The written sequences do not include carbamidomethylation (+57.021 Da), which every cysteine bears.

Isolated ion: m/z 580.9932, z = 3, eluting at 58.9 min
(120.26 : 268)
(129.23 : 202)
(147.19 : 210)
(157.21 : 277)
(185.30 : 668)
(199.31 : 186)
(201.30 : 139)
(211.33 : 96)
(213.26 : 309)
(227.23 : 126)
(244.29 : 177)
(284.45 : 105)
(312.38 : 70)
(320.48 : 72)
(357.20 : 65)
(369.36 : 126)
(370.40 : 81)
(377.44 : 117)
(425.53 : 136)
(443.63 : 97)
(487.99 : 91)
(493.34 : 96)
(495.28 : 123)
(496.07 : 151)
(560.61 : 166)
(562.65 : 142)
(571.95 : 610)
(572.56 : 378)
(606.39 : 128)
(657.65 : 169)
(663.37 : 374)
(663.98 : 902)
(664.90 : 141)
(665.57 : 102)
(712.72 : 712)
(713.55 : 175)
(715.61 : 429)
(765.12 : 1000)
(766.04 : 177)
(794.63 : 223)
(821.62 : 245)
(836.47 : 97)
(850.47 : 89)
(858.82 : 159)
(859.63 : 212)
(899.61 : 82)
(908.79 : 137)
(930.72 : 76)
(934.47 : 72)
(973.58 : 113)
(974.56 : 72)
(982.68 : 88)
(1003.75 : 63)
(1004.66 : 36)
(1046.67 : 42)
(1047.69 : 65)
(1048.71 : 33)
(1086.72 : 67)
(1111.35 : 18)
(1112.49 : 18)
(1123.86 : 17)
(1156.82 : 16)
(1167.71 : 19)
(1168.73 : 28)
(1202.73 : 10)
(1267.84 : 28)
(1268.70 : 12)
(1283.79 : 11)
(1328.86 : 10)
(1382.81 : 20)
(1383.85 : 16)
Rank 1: VLVTNQLHFLSQVDK (confident)
PTMs: none
Molecular formula: C79H129N21O23
Precursor error: +0.4 ppm
Explained intensity: 33%
Bond coverage: 8 of 14
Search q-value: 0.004
Neutral mass: 1739.958 Da
Order not fixed by the main ion series: N5-Q6, F9-D14
What each peak is: F immonium 120.26; y1-H2O 129.23; y1 147.19; a2 185.30; b2 213.26; b3 312.38; y11^3 443.63; y12^2 715.61; y13^2 765.12; y14^2 821.62; y7 836.47; y8 973.58; y8 M+1 974.56; y9 1086.72

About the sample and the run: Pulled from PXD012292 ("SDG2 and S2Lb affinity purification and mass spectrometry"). The sample comes from Arabidopsis thaliana. Anti-GFP or anti-MYC trap immunoprecipitation from 10-day-old seedlings in modified RIPA buffer; single SDS-PAGE gel slice, in-gel trypsin/LysC digestion; nanoLC C18 100-min gradient on Orbitrap Fusion, HCD MS/MS in ion trap. Conditions of this sample: material: seedlings; time: 10 days old. The digesting enzyme was trypsin. Instrument for these spectra: Orbitrap Fusion. Low-resolution MS/MS; allow 0.5 m/z on fragment masses.